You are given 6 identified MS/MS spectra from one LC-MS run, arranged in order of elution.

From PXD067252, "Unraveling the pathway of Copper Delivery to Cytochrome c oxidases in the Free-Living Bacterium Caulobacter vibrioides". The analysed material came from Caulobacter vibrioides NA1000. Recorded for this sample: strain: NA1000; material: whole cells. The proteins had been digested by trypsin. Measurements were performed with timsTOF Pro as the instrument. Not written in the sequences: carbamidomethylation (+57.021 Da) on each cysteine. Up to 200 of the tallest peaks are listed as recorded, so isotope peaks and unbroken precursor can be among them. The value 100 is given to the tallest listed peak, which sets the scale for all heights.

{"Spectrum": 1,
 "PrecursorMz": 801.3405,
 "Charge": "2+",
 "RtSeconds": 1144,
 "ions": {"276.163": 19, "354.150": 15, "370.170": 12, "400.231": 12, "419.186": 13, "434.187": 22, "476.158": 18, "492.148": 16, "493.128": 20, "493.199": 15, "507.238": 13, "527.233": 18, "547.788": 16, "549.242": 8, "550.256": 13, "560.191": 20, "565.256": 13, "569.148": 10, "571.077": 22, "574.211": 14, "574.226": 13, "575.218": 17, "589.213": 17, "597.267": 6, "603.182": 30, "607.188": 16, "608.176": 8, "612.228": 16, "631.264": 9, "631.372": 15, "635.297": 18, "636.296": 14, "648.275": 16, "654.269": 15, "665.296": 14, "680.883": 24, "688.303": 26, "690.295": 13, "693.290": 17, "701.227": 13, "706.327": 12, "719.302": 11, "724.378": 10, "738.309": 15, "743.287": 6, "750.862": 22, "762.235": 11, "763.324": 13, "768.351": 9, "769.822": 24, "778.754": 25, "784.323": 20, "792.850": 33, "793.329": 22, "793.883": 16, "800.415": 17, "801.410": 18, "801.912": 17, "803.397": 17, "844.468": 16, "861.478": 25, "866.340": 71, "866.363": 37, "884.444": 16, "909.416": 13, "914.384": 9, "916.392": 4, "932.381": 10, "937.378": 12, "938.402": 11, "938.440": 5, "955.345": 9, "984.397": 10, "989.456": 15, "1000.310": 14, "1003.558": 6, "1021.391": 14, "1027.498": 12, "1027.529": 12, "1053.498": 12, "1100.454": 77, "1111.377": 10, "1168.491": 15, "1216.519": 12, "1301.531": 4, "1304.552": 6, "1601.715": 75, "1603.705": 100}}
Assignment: GATASNYACAAQCTR, 0.99
PTMs: only the fixed ones; Backbone bonds with an ion: 7 of 14; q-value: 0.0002; Protein's organism: Caulobacter vibrioides; Stretches of unproven order: G1-A4, S5-N6, A11-C13, T14-R15
Marked peaks: 276.163 (y2), 370.170 (b5-H2O), 635.297 (y5), 636.296 (y5 13C), 648.275 (b7-NH3), 665.296 (b7), 706.327 (y6), 719.302 (b8-NH3), 866.363 (y7), 937.378 (y8), 1021.391 (b11-NH3), 1100.454 (y9), 1301.531 (y11)

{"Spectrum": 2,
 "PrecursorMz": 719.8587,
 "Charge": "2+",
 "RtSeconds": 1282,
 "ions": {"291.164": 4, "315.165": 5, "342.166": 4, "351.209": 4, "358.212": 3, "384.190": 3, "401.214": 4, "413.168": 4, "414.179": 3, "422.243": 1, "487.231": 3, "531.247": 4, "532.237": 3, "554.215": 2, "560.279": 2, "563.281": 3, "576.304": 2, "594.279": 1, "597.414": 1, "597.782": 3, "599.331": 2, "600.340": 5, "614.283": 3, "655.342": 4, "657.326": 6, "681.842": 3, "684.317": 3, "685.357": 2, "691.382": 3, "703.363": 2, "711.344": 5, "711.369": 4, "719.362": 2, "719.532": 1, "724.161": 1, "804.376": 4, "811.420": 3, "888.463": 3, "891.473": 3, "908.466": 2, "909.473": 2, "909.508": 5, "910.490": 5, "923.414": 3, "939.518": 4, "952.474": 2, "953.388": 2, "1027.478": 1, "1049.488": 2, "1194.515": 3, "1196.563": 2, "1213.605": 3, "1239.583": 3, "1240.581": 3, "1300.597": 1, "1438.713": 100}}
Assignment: KADDTPPNLGDAPK, 0.90
PTMs: none; Backbone bonds with an ion: 6 of 13; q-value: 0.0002; Protein's organism: Caulobacter vibrioides; Stretches of unproven order: K1-A2, D4-T5, P7-N8, G10-K14
Marked peaks: 315.165 (b3), 413.168 (b4-NH3), 531.247 (b5), 600.340 (y6), 711.344 (prec-NH3++), 811.420 (y8), 891.473 (y9-NH3), 908.466 (y9), 909.473 (y9 13C), 952.474 (b9), 1239.583 (y12), 1240.581 (y12 13C), 1438.713 (prec)

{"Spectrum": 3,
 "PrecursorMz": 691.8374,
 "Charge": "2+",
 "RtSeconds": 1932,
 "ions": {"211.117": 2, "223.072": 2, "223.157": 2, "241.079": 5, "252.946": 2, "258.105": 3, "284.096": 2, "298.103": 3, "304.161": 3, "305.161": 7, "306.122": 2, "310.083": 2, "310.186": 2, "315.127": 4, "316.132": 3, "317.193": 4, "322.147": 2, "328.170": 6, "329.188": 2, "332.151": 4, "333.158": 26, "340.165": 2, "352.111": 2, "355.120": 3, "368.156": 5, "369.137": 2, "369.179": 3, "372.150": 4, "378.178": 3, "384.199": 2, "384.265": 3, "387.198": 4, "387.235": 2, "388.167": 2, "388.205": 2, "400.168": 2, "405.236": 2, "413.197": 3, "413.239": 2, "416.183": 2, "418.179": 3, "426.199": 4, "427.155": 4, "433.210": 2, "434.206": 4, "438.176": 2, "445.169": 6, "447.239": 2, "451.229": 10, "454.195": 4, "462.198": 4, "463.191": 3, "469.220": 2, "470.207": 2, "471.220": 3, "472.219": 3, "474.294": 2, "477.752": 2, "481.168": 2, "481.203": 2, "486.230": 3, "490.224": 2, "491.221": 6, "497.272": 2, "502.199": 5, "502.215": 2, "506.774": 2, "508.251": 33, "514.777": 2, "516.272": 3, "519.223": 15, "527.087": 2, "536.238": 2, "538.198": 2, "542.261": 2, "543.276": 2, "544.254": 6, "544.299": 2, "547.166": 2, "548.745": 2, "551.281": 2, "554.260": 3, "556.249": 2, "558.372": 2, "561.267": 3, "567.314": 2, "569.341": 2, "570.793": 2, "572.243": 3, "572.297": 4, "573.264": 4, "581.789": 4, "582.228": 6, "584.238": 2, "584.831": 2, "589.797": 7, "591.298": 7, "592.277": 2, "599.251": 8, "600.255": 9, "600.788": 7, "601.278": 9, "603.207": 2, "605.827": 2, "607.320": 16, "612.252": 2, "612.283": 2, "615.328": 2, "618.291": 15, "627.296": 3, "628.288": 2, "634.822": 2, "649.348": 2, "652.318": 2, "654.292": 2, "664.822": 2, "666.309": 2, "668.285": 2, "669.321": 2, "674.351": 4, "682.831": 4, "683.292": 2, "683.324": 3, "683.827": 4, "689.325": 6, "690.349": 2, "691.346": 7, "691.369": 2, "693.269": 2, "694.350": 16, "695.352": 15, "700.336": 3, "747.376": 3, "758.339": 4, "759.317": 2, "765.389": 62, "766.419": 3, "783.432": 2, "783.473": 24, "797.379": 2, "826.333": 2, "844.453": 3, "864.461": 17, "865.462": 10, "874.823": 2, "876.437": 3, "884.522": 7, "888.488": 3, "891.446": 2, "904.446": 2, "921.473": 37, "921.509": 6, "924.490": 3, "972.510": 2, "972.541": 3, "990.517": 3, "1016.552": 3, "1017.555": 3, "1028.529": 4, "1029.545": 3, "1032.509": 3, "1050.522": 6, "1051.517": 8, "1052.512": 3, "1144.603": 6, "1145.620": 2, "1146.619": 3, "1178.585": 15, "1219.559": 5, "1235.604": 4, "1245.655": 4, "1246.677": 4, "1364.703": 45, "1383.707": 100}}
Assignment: FGQEGVASVGFER, 0.99
PTMs: none; Backbone bonds with an ion: 11 of 12; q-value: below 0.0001; Protein's organism: Caulobacter vibrioides; Stretches of unproven order: E12-R13
Marked peaks: 304.161 (y2), 305.161 (a3), 333.158 (b3), 372.150 (int. GQEG), 433.210 (int. VGFE), 434.206 (y3-NH3), 445.169 (b4-NH3), 451.229 (y3), 462.198 (b4), 491.221 (y4-NH3), 502.199 (b5-NH3), 508.251 (y4), 519.223 (b5), 589.797 (y11++), 607.320 (y5), 618.291 (b6), 682.831 (prec-H2O++), 689.325 (b7), 694.350 (y6), 747.376 (y7-H2O), 758.339 (b8-H2O), 765.389 (y7), 864.461 (y8), 865.462 (y8 13C), 904.446 (y9-NH3), 921.473 (y9), 1032.509 (y10-H2O), 1050.522 (y10), 1178.585 (y11), 1235.604 (y12)
Probably mixed in: HTEMTPEGVLLR (2+), giving 368.156 (b3), 783.473 (y7), 884.522 (y8), 1144.603 (y10), 1245.655 (y11)

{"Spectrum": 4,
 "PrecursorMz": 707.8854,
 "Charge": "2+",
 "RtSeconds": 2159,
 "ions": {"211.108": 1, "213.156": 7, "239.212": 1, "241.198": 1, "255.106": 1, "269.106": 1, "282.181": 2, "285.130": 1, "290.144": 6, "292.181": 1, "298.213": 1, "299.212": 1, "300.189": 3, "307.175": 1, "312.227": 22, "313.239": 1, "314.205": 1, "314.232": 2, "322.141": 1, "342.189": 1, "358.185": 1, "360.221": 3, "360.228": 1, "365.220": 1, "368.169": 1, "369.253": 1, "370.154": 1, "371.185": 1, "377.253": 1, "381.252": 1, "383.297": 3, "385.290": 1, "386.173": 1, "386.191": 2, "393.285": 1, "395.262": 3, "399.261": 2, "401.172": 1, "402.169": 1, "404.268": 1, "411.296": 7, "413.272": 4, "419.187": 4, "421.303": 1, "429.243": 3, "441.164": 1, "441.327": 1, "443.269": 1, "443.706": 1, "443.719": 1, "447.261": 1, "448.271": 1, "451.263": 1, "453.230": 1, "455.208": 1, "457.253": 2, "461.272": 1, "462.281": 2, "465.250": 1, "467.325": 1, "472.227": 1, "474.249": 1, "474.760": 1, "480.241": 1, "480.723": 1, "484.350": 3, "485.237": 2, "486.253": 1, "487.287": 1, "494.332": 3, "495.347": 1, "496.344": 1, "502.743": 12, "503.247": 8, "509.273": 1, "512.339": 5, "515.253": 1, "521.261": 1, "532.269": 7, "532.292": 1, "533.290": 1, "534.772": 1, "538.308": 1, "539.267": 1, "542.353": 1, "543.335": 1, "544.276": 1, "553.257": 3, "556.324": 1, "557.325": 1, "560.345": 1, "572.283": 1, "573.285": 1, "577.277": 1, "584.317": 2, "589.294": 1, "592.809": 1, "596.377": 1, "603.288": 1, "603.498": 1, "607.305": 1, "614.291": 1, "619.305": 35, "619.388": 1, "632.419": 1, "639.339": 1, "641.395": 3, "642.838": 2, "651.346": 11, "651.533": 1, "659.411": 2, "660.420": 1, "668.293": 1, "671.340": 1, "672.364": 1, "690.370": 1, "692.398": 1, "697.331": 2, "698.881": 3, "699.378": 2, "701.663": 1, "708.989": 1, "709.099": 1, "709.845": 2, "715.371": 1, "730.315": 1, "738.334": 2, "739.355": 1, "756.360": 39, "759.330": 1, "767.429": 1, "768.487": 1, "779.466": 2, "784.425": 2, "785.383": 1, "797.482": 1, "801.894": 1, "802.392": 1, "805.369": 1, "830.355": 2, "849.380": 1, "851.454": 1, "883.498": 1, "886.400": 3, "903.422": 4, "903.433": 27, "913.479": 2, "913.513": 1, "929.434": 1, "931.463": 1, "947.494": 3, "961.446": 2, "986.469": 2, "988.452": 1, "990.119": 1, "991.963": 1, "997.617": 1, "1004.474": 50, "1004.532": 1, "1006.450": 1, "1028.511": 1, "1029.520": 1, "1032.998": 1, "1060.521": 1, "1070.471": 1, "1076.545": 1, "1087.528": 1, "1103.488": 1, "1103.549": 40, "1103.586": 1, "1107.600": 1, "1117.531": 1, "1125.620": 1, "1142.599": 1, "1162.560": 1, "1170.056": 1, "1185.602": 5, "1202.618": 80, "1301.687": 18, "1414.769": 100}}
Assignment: LVVVTFHSLEDR, 0.99
PTMs: none; Backbone bonds with an ion: 10 of 11; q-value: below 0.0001; Protein's organism: Caulobacter vibrioides; Stretches of unproven order: D11-R12
Marked peaks: 213.156 (b2), 282.181 (int. VVT-H2O), 290.144 (y2), 298.213 (int. VVV), 300.189 (int. VVT), 312.227 (b3), 393.285 (b4-H2O), 399.261 (int. VVVT), 401.172 (y3-H2O), 411.296 (b4), 419.187 (y3), 443.706 (y7-NH3++), 447.261 (int. VVTF), 484.350 (a5), 494.332 (b5-H2O), 502.743 (y8++), 503.247 (y8++ 13C), 512.339 (b5), 515.253 (y4-NH3), 532.269 (y4), 592.809 (y10-H2O++), 619.305 (y5), 641.395 (b6-H2O), 642.838 (y11-NH3++), 651.346 (y11++), 659.411 (b6), 660.420 (b6 13C), 698.881 (prec-H2O++), 699.378 (prec-H2O++ 13C), 756.360 (y6), 883.498 (b8), 886.400 (y7-NH3), 903.433 (y7), 986.469 (y8-H2O), 1004.474 (y8), 1103.549 (y9), 1107.600 (b10-H2O), 1125.620 (b10), 1185.602 (y10-NH3), 1202.618 (y10), 1301.687 (y11), 1414.769 (prec)

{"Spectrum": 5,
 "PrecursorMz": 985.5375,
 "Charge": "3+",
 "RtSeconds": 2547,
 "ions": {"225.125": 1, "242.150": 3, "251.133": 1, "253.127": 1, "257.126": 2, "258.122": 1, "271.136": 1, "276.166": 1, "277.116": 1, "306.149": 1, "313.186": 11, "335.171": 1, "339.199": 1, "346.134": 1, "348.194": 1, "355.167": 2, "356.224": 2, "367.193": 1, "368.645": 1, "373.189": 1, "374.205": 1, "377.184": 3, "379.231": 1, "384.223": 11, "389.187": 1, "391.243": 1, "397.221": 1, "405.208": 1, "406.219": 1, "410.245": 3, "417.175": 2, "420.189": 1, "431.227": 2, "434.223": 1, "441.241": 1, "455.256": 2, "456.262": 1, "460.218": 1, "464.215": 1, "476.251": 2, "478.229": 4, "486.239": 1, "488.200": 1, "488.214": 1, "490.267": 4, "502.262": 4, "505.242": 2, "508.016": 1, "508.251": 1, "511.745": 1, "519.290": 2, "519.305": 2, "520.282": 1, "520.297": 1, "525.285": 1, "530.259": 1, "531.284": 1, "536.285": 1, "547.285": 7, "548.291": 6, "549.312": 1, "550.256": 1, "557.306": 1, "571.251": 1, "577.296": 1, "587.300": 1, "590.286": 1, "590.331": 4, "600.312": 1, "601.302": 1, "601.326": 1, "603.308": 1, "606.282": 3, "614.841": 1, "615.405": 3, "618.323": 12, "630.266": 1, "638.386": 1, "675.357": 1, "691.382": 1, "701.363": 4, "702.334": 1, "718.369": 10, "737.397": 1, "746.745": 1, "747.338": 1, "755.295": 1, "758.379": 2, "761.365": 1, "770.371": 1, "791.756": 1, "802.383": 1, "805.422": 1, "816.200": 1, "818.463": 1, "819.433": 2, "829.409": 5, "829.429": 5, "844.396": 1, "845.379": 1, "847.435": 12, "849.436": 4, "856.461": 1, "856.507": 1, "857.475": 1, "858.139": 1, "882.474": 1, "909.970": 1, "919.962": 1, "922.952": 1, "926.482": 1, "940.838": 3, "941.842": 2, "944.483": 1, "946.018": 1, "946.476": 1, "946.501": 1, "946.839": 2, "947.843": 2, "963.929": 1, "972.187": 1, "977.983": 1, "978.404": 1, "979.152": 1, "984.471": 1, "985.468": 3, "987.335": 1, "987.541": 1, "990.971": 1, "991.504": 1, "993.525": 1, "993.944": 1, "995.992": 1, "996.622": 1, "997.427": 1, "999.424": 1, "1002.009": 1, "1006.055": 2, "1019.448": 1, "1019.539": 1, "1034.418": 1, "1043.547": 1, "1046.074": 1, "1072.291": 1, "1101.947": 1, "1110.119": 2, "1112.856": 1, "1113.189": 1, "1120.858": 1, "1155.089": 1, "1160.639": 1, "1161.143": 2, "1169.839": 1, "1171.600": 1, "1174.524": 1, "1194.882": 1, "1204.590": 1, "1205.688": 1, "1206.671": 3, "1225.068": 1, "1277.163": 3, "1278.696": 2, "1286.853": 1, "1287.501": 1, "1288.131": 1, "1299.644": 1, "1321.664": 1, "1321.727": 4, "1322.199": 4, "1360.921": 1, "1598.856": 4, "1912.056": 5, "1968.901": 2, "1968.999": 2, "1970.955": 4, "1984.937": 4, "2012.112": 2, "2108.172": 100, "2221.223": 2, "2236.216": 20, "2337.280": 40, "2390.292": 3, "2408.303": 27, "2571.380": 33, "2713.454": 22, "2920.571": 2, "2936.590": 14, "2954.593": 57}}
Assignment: LQAAYATQPVTVLPISVDRDSDLNLVR, 0.90
PTMs: none; Backbone bonds with an ion: 12 of 26; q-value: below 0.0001; Protein's organism: Caulobacter vibrioides; Stretches of unproven order: T11-V12, P14-R27
Marked peaks: 225.125 (b2-NH3), 242.150 (b2), 313.186 (b3), 367.193 (b4-NH3), 377.184 (int. AAYA), 384.223 (b4), 464.215 (int. YATQ), 519.290 (a5), 530.259 (b5-NH3), 547.285 (b5), 590.331 (a6), 600.312 (b6-H2O), 601.302 (b6-NH3), 618.323 (b6), 701.363 (b7-H2O), 702.334 (b7-NH3), 819.433 (a8), 829.429 (b8-H2O), 847.435 (b8), 856.461 (y15++), 926.482 (b9-H2O), 944.483 (b9), 947.843 (y26+++), 1006.055 (y18++), 1043.547 (b10), 1046.074 (y19-NH3++), 1110.119 (y20-NH3++), 1160.639 (y21-NH3++), 1161.143 (y21-NH3++ 13C), 1277.163 (y23-H2O++), 1321.727 (y24++), 1598.856 (y14), 1912.056 (y17), 2108.172 (y19), 2236.216 (y20), 2337.280 (y21), 2390.292 (y22-H2O), 2408.303 (y22), 2571.380 (y23), 2713.454 (y25), 2954.593 (prec)

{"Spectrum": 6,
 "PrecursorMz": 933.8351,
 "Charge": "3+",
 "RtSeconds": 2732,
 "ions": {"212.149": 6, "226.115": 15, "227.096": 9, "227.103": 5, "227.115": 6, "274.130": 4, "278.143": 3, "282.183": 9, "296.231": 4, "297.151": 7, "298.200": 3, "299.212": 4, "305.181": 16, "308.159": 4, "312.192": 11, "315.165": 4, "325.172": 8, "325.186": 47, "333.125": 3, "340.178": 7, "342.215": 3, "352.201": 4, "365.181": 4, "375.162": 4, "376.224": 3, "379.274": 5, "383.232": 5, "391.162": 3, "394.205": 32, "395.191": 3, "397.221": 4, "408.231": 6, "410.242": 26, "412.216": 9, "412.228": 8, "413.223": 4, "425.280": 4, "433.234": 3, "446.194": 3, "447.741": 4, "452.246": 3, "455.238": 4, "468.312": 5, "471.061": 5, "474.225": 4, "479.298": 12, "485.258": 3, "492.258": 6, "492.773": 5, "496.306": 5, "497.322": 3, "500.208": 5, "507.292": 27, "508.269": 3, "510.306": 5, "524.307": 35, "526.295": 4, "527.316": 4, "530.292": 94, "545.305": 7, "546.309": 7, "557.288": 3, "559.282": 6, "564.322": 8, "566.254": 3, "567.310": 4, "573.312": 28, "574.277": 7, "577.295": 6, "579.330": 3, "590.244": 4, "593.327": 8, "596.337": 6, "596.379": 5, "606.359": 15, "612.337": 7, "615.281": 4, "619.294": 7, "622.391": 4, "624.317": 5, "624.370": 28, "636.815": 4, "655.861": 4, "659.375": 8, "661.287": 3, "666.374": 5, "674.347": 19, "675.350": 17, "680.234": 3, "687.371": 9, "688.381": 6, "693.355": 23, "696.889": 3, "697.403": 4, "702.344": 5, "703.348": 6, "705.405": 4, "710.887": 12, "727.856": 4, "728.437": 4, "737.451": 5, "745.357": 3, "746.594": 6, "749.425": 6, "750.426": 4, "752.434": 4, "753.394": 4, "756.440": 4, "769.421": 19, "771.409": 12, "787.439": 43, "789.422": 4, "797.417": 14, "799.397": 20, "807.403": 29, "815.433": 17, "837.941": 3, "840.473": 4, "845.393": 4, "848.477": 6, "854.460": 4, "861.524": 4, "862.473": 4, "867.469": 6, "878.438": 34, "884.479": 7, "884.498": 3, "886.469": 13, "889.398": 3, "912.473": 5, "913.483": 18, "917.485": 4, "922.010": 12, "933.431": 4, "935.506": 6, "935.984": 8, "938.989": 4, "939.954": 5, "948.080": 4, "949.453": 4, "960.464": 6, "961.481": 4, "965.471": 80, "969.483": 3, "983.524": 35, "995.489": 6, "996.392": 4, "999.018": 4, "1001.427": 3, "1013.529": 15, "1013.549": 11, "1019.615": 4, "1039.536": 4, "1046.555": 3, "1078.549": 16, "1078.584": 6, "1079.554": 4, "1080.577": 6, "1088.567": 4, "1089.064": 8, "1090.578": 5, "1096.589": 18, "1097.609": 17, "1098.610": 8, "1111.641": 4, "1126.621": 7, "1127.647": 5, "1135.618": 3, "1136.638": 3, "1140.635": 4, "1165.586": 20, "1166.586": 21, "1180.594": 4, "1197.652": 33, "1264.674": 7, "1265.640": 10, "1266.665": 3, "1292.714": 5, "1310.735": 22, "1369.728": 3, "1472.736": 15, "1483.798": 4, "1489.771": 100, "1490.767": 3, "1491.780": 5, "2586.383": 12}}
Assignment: TLPIAQYPEIALPQVSISANYPGASAK, 0.99
PTMs: none; Backbone bonds with an ion: 21 of 26; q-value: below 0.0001; Protein's organism: Caulobacter vibrioides; Stretches of unproven order: T1-P3, P13-Q14, S25-K27
Marked peaks: 227.103 (int. PE), 282.183 (int. PIA), 305.181 (y3), 312.192 (b3), 315.165 (int. QVS), 325.186 (int. PQV), 376.224 (y4), 395.191 (y8-H2O++), 410.242 (int. PIAQ), 412.216 (int. PQVS), 413.223 (int. PQVS 13C), 425.280 (b4), 433.234 (y5), 474.225 (y10-H2O++), 496.306 (b5), 524.307 (int. PEIAL), 530.292 (y6), 596.379 (a6), 606.359 (b6-H2O), 612.337 (int. PQVSIS), 624.317 (y13-NH3++), 624.370 (b6), 693.355 (y7), 769.421 (b7-H2O), 787.439 (b7), 807.403 (y8), 867.469 (b8-NH3), 878.438 (y9), 884.479 (b8), 965.471 (y10), 1013.529 (b9), 1078.549 (y11), 1079.554 (y11 13C), 1088.567 (y21++), 1089.064 (y21++ 13C), 1126.621 (b10), 1165.586 (y12), 1166.586 (y12 13C), 1197.652 (b11), 1264.674 (y13), 1292.714 (b12-H2O), 1310.735 (b12), 1472.736 (y15-NH3), 1489.771 (y15), 1490.767 (y15 13C), 1491.780 (y15 13C2)